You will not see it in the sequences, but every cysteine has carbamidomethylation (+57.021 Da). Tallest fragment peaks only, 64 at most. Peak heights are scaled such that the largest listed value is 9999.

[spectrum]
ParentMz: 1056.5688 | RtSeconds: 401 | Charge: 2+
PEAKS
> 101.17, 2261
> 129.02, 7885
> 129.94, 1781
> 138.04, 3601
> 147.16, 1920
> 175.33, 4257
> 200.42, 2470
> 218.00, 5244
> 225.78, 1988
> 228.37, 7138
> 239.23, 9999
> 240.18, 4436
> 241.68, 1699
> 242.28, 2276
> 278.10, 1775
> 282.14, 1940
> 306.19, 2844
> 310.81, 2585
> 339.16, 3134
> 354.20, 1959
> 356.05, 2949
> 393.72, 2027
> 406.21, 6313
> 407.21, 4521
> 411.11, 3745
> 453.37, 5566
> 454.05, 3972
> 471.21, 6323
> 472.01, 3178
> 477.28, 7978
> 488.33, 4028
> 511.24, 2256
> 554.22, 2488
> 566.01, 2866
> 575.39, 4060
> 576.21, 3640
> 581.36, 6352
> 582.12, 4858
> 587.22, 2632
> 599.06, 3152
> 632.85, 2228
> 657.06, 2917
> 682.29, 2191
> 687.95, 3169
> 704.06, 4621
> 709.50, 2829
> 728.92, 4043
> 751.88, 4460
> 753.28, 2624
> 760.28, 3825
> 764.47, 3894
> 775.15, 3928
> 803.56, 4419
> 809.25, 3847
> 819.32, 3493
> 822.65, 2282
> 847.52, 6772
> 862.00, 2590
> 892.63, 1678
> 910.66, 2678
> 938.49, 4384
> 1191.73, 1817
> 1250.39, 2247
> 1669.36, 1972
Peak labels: 147.16 (y(1) +K), 218.00 (y(2) +A), 406.21 (y(4) +ST), 477.28 (y(5) +A), 803.56 (y(8) +NLV), 356.05 (b(3) +QKV), 471.21 (b(4) +D), 599.06 (b(5) +Q), 809.25 (b(7) +PL), 129.02 (y(1)-H2O), 239.23 (b(2)-H2O), 339.16 (b(3)-NH3), 453.37 (b(4)-H2O), 581.36 (b(5)-H2O), 101.17 (a(1))
Possible identities:
- QKVDQPLKDQENLVASTAK | 0.99
Modified residues: none
Chemical formula: C90H154N26O32
Precursor error: +0.4 ppm
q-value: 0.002
Measured neutral mass: 2111.123 Da

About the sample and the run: Protein cleavage by trypsin. Measurements were performed with Orbitrap Fusion Lumos as the instrument. MS2 resolution: low (0.5 m/z tolerance).